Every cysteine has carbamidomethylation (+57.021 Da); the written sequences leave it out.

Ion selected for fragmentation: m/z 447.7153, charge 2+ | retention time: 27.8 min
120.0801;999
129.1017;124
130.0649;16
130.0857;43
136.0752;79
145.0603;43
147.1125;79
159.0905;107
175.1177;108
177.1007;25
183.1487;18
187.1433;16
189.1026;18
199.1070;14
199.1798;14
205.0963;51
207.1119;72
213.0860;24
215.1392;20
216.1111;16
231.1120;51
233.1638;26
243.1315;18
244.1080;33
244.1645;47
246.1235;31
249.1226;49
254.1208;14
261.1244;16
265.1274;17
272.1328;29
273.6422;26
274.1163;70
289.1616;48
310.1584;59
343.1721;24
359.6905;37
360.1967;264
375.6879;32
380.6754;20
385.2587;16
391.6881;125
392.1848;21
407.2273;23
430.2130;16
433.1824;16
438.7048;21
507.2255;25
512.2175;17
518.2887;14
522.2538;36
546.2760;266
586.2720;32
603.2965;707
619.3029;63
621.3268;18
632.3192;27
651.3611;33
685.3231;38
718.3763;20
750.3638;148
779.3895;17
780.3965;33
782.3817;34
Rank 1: GSFGWANR 99%
Modifications: none
Theoretical neutral mass: 893.4144 Da
Error: +1.8 ppm
Explained intensity: 67%
Protein: Serine/threonine-protein kinase/endoribonuclease ire-1 (ire-1, Q09499)
Residues: 494-501
Taxon: Caenorhabditis elegans
Measured neutral mass: 893.416 Da
Stretches of unproven order: G1-S2
Identified fragments:
imm F	120.0801
b(2)	145.0603
imm W	159.0905
y(1)	175.1177
internal FG-CO	177.1007
internal FG	205.0963
internal GW-CO	216.1111
internal GW	244.1080
y(4)-NH3 2+	265.1274
y(2)-NH3	272.1328
y(4) 2+	273.6422
b(3)-H2O	274.1163
y(2)	289.1616
y(3)-NH3	343.1721
y(3)	360.1967
y(6) 2+	375.6879
precursor-H2O 2+	438.7048
y(4)	546.2760
y(5)-NH3	586.2720
y(5)	603.2965
y(6)	750.3638

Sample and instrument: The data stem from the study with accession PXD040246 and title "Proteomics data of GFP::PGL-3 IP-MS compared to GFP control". Sample organism: Caenorhabditis elegans. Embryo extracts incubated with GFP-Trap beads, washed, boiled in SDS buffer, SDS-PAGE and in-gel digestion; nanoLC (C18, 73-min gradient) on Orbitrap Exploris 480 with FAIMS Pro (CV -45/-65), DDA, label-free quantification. Sample conditions: material: embryos; treatment: heat stress (26 °C); extract: GFP-Trap immunoprecipitation. Digestion of the proteins employed trypsin. Run on Orbitrap Exploris 480, fragmented with HCD.